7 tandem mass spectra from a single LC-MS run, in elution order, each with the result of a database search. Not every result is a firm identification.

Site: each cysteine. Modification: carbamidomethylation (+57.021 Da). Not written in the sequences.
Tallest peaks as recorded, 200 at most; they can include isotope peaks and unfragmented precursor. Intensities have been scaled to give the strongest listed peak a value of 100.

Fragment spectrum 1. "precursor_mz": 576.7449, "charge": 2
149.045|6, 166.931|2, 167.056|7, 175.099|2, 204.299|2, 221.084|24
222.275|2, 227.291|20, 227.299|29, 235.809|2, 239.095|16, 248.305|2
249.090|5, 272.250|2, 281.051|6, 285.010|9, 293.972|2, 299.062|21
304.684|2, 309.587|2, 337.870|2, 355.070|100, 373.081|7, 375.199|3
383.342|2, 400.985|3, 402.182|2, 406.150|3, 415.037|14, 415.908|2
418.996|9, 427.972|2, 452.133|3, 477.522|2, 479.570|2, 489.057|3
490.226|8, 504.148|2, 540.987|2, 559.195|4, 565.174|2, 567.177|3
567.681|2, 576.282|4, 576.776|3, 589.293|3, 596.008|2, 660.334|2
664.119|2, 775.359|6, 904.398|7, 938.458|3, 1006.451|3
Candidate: M[+15.9949]TEDAVDAER
Confidence: probable, 90%
Next best: -
Error: -1.1 ppm
Share of listed intensity explained: 9%
Bond coverage: 6 of 9
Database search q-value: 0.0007
Species: Homo sapiens
Stretches of unproven order: M1-T2, A8-R10
Peak assignments:
  249.09 b2
  375.20 y3
  490.23 y4
  589.29 y5
  660.33 y6
  775.36 y7
  904.40 y8

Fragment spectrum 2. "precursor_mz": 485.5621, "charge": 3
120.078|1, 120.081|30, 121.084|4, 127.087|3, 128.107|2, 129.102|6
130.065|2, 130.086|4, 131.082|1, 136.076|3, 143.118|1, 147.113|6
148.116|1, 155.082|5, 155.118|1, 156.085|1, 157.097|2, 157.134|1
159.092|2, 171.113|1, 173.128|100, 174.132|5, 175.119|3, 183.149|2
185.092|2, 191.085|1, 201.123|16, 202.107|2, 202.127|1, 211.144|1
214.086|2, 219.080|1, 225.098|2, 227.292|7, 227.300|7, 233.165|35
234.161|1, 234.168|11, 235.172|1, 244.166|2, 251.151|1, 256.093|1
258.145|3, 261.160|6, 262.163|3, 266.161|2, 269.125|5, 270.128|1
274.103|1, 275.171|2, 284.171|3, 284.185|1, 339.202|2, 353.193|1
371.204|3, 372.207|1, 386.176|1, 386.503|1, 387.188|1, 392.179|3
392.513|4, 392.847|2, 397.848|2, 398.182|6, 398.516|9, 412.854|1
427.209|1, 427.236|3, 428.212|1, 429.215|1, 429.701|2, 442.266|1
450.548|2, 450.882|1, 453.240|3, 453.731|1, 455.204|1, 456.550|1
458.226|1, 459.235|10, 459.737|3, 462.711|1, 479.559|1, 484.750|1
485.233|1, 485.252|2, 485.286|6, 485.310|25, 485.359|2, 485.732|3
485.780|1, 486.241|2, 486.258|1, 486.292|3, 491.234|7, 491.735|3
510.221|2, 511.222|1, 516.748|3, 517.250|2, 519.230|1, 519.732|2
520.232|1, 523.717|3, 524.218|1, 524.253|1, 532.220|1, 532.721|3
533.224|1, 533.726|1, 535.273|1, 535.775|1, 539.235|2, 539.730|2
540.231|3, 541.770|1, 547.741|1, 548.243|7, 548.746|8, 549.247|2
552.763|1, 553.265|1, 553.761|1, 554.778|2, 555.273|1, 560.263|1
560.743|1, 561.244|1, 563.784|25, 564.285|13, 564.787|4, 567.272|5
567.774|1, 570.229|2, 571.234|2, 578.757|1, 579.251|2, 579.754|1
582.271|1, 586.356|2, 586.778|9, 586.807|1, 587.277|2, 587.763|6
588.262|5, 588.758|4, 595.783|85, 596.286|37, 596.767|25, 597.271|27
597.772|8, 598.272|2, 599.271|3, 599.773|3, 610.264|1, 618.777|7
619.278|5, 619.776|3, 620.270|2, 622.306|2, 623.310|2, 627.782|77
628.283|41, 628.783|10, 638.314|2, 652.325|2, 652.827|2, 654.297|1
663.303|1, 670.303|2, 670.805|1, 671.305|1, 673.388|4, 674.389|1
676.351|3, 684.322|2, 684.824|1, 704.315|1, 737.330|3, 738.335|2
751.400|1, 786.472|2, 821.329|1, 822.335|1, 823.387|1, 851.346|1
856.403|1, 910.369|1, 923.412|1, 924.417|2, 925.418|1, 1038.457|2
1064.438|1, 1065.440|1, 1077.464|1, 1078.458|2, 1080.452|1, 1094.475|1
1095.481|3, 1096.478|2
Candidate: SLGTDLMNEM[+31.9898]RR
Confidence: possible, 60%
Next best: SLGTDLM[+31.9898]NEMRR (unlikely, 25%)
Positional isomers that this scan does not fully resolve.
Species: Homo sapiens
Peak assignments for the first candidate:
  173.13 a2
  174.13 a2 isotope
  175.12 y1
  201.12 b2
  202.13 b2 isotope
  256.09 int(GTD-H2O)
  258.15 b3
  274.10 int(GTD)
  387.19 int(LGTD)
  456.55 y11+++
  479.56 prec-H2O+++
  491.23 y7++
  491.74 y7++ isotope
  540.23 y8-NH3++
  548.75 y8++
  549.25 y8++ isotope
  599.27 y9++
  599.77 y9++ isotope
  618.78 y10-H2O++
  619.28 y10-H2O++ isotope
  619.78 y10-H2O++ 2nd isotope
  627.78 y10++
  628.28 y10++ isotope
  628.78 y10++ 2nd isotope
  684.32 y11++
  684.82 y11++ isotope
  737.33 y5
  738.34 y5 isotope
  851.35 y6-NH3

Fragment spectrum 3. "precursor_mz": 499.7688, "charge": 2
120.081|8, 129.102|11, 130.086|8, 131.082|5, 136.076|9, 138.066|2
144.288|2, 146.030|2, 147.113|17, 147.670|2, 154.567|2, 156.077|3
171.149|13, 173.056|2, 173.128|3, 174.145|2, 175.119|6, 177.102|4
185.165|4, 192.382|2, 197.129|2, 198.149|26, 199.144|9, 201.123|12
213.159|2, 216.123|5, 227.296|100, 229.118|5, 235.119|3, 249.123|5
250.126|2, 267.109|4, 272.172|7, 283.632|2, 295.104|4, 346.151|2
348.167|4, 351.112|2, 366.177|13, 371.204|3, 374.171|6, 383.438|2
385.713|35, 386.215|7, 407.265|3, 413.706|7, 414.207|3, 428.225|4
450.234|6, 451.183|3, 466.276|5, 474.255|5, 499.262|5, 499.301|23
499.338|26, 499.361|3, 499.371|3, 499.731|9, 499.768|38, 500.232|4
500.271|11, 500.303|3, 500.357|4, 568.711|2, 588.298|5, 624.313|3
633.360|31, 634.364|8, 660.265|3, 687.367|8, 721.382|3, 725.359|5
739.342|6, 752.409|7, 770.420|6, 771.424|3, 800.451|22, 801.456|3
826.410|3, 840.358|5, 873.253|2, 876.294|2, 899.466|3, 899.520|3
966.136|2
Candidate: VEHPEFLK
Confidence: confident, 99%
Next best: -
Error: -0.2 ppm
Share of listed intensity explained: 37%
Bond coverage: 6 of 7
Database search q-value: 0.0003
Stretches of unproven order: P4-E5
Peak assignments:
  120.08 imm F
  129.10 y1-H2O
  130.09 y1-NH3
  147.11 y1
  201.12 a2
  229.12 b2
  348.17 b3-H2O
  366.18 b3
  374.17 int(PEF)
  385.71 y6++
  386.22 y6++ isotope
  407.27 y3
  450.23 y7++
  499.77 prec++
  500.27 prec++ isotope
  633.36 y5
  634.36 y5 isotope
  739.34 b6
  752.41 y6-H2O
  770.42 y6
  771.42 y6 isotope
  899.47 y7

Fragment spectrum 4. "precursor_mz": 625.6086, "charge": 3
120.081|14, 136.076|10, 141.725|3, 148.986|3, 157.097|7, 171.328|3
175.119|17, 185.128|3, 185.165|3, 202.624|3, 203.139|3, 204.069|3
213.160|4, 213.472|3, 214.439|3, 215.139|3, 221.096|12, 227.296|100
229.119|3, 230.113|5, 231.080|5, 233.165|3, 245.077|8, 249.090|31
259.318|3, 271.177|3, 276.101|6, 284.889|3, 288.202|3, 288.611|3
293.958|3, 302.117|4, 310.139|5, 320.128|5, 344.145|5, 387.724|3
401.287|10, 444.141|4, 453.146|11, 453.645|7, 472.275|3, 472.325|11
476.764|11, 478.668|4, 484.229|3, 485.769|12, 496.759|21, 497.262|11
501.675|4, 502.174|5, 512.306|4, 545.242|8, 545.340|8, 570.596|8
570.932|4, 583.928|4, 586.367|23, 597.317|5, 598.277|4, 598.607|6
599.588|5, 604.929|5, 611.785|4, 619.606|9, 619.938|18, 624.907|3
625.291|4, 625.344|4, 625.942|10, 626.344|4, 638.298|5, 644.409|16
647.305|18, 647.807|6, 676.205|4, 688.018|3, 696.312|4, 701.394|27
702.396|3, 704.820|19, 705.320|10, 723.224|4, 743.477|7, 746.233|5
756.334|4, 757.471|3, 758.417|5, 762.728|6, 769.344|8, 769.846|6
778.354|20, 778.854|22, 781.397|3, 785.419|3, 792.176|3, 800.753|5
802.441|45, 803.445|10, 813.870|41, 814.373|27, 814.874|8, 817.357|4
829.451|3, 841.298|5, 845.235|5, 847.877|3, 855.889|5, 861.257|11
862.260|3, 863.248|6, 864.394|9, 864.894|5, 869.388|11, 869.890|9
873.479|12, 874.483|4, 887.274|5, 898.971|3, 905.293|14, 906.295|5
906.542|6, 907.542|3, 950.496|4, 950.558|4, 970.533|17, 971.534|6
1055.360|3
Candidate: M[+15.9949]TAFDADDPATDNALLR and a sodium ion in place of a proton (+21.982 Da), position not fixed by the fragments
Confidence: probable, 90%
Next best: -
Species: Homo sapiens
Peak assignments:
  120.08 imm F
  175.12 y1
  185.13 int(AL)
  221.10 a2
  231.08 b2-H2O
  249.09 b2
  271.18 y2-NH3
  288.20 y2
  302.12 b3-H2O
  320.13 b3
  401.29 y3
  472.33 y4
  476.76 y9-H2O++
  485.77 y9++
  586.37 y5
  611.79 y11++
  619.61 prec-H2O+++
  619.94 prec-NH3+++
  638.30 y12-H2O++
  647.31 y12++
  647.81 y12++ isotope
  696.31 y13-NH3++
  701.39 y6
  702.40 y6 isotope
  704.82 y13++
  705.32 y13++ isotope
  769.34 y14-H2O++
  769.85 y14-H2O++ isotope
  778.35 y14++
  778.85 y14++ isotope
  785.42 y7-NH3
  802.44 y7
  803.45 y7 isotope
  813.87 y15++
  814.37 y15++ isotope
  814.87 y15++ 2nd isotope
  841.30 b8-CH4SO
  855.89 y16-NH3++
  864.39 y16++
  864.89 y16++ isotope
  873.48 y8
  874.48 y8 isotope
  905.29 b8
  906.30 b8 isotope
  970.53 y9
  971.53 y9 isotope

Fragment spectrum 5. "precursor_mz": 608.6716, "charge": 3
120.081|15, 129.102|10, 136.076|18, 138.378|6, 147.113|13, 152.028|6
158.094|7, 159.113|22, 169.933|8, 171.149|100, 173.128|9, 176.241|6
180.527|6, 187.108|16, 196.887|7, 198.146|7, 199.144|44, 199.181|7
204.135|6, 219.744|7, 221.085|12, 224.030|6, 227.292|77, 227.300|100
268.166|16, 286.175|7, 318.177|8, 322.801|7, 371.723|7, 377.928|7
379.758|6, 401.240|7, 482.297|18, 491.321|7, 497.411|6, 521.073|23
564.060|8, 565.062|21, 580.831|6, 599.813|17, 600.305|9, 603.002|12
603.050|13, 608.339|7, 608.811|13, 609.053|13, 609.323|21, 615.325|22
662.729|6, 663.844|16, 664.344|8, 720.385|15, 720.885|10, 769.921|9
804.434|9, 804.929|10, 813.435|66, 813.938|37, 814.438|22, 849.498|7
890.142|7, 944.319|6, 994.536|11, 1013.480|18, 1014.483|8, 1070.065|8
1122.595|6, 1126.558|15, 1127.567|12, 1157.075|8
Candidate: VVSVLTVLHQDW[+15.9949]LNGK
Confidence: likely, 65%
Next best: VVSVLTVLH[+15.9949]QDWLNGK (unlikely, 5%)
Positional isomers that this scan does not fully resolve.
Peak assignments for the first candidate:
  129.10 y1-H2O
  147.11 y1
  171.15 a2
  187.11 y2-NH3
  199.14 b2
  204.14 y2
  268.17 b3-H2O
  286.18 b3
  318.18 y3
  401.24 int(SVLT)
  603.00 prec-NH3+++
  663.84 y11++
  664.34 y11++ isotope
  720.39 y12++
  720.89 y12++ isotope
  769.92 y13++
  804.43 y14-H2O++
  804.93 y14-NH3++
  813.44 y14++
  813.94 y14++ isotope
  814.44 y14++ 2nd isotope
  1013.48 y8
  1014.48 y8 isotope
  1126.56 y9
  1127.57 y9 isotope

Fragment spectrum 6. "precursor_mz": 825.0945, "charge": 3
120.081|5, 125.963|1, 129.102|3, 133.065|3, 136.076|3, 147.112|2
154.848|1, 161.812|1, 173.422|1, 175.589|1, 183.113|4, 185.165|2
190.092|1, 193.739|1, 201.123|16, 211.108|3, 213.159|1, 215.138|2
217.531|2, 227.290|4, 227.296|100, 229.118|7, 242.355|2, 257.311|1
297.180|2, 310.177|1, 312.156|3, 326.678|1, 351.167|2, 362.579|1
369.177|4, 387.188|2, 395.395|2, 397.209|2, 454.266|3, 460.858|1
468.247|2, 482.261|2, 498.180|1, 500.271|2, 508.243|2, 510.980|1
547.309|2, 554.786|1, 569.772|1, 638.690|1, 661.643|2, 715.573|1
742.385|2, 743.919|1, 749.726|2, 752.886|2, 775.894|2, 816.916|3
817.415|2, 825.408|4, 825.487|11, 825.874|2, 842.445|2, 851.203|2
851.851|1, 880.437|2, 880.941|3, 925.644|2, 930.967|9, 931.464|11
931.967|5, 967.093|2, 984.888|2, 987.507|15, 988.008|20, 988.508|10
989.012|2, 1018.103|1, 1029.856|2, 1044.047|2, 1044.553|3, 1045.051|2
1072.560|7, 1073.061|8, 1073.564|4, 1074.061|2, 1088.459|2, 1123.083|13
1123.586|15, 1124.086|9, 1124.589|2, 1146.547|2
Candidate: EVTGIITQGARN[+0.9840]FGSVQFVASYK
Confidence: likely, 70%
Next best: EVTGIITQ[+0.9840]GARNFGSVQFVASYK (unlikely, 20%)
Positional isomers that this scan does not fully resolve.
Species: Homo sapiens
Peak assignments for the first candidate:
  120.08 imm F
  129.10 y1-H2O
  136.08 imm Y
  147.11 y1
  201.12 a2
  211.11 b2-H2O
  229.12 b2
  310.18 y2
  312.16 b3-H2O
  369.18 b4-H2O
  387.19 b4
  397.21 y3
  468.25 y4
  482.26 b5-H2O
  500.27 b5
  842.45 y7
  930.97 y17++
  931.46 y17++ isotope
  931.97 y17++ 2nd isotope
  987.51 y18++
  988.01 y18++ isotope
  988.51 y18++ 2nd isotope
  989.01 y18++ 3rd isotope
  1044.05 y19++
  1044.55 y19++ isotope
  1045.05 y19++ 2nd isotope
  1072.56 y20++
  1073.06 y20++ isotope
  1073.56 y20++ 2nd isotope
  1074.06 y20++ 3rd isotope
  1123.08 y21++
  1123.59 y21++ isotope
  1124.09 y21++ 2nd isotope
  1124.59 y21++ 3rd isotope

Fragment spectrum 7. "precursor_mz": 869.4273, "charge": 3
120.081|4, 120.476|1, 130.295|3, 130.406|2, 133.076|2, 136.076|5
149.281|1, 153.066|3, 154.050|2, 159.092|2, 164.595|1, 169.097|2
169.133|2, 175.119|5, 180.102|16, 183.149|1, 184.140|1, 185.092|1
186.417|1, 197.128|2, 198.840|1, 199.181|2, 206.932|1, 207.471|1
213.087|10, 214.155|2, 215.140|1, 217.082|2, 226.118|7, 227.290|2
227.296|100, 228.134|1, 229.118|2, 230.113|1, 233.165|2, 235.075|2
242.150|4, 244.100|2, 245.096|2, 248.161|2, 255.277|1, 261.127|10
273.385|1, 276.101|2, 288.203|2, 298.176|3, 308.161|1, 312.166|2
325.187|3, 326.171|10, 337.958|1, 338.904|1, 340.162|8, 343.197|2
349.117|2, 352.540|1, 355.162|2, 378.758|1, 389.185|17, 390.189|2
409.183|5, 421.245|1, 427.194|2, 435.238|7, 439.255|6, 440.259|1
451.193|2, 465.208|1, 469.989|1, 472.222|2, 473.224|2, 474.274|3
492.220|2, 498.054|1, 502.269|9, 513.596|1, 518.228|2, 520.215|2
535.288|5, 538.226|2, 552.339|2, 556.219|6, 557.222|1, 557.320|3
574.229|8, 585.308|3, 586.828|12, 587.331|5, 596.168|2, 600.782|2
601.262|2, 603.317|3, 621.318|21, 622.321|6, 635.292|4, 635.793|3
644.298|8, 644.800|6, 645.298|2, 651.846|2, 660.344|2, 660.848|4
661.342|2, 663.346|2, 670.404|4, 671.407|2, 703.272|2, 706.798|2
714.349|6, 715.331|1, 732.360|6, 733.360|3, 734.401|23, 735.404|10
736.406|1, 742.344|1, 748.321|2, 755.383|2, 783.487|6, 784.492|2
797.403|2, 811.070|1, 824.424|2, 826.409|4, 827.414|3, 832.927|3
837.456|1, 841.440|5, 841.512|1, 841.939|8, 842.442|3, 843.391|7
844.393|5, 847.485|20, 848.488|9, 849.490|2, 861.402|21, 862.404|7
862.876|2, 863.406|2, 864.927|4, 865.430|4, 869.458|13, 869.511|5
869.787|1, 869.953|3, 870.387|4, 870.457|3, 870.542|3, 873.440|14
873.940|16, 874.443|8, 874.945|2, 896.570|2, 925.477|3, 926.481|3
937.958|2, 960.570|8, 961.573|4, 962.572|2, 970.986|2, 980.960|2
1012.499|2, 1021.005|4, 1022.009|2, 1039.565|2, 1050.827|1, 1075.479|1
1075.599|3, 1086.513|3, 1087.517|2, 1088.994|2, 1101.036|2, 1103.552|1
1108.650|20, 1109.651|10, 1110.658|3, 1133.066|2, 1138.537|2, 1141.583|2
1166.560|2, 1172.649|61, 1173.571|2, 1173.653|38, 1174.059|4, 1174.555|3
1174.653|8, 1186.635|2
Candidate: LM[+15.9949]QLTEEPQNSM[+31.9898]PDIIIWMIR
Confidence: possible, 45%
Next best: LM[+15.9949]QLTEEPQNSMPDIIIWM[+31.9898]IR (unlikely, 30%); LM[+15.9949]QLTEEPQNSMPDIIIW[+31.9898]MIR (unlikely, 10%)
Positional isomers that this scan does not fully resolve.
Species: Homo sapiens
Peak assignments for the first candidate:
  159.09 imm W
  175.12 y1
  197.13 b2-CH4SO
  261.13 b2
  288.20 y2
  325.19 b3-CH4SO
  389.19 b3
  390.19 b3 isotope
  474.27 a4
  502.27 b4
  585.31 b5-H2O
  603.32 b5
  660.34 y10++
  714.35 b6-H2O
  715.33 b6-NH3
  732.36 b6
  733.36 b6 isotope
  797.40 b7-CH4SO
  843.39 b7-H2O
  844.39 b7-H2O isotope
  861.40 b7
  862.40 b7 isotope
  863.41 b7 2nd isotope
  864.93 y14-NH3++
  865.43 y14-NH3++ isotope
  873.44 y14++
  873.94 y14++ isotope
  874.44 y14++ 2nd isotope
  874.95 y14++ 3rd isotope
  937.96 y15++
  1086.51 b9
  1087.52 b9 isotope
  1101.04 y18-NH3++
  1173.57 y19++

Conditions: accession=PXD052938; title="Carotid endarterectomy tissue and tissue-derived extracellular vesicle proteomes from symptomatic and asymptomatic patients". The analysed material came from Homo sapiens. Enzymatic digestion was performed using trypsin. Instrument = Orbitrap Exploris 480; fragmentation = HCD.